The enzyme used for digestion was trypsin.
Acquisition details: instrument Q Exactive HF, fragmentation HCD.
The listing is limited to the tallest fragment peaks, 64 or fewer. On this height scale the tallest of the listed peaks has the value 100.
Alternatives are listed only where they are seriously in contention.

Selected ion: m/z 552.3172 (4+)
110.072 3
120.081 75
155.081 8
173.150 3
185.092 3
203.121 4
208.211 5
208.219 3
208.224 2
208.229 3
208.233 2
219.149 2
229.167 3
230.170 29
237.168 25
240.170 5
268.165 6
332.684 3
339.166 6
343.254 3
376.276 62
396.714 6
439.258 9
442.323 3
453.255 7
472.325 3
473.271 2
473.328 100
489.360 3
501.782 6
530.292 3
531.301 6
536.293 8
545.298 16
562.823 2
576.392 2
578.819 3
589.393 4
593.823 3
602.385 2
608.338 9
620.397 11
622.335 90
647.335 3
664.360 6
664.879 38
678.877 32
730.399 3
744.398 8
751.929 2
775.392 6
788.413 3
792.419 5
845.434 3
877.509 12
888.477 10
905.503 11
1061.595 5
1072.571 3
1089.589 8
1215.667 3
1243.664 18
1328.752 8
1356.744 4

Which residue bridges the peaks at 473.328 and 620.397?
Spacing 147.069 -> phenylalanine (F), residue mass 147.068.

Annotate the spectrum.
376.28: y1, 473.33: y2, 237.17: y2++, 620.40: y3, 664.36: b3, 332.68: b3++, 792.42: b4, 396.71: b4++, 905.50: b5, 453.26: b5++, 501.78: b6++, 1089.59: b7, 545.30: b7++, 593.82: b8++, 1243.66: b9, 622.34: b9++, 1356.74: b10, 678.88: b10++, 744.40: b11++, 602.39: y3-H2O, 647.34: b3-NH3, 775.39: b4-NH3, 888.48: b5-NH3, 1072.57: b7-NH3, 536.29: b7-H2O++, 877.51: a5, 1061.60: a7, 1215.67: a9, 1328.75: a10, 155.08: internal PG, 185.09: internal PS, 268.17: internal PGL, 339.17: internal PSPG, 120.08: Imm-F, 230.17: tag ion

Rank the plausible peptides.
(+229.16)-YRDQIPSPGLMVFPK(+229.16)
Confidence: 99%
Lower-ranked matches: nothing close

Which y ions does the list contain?
y1, y2 and y3.

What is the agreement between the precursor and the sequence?
Calculated m/z: 552.3169; error: +0.5 ppm.

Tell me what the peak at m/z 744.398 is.
The identity of the m/z 744.398 peak is b11++: the first 11 residues (YRDQIPSPGLM), charge 2+.

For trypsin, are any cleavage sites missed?
Count: 1. Location: after R2.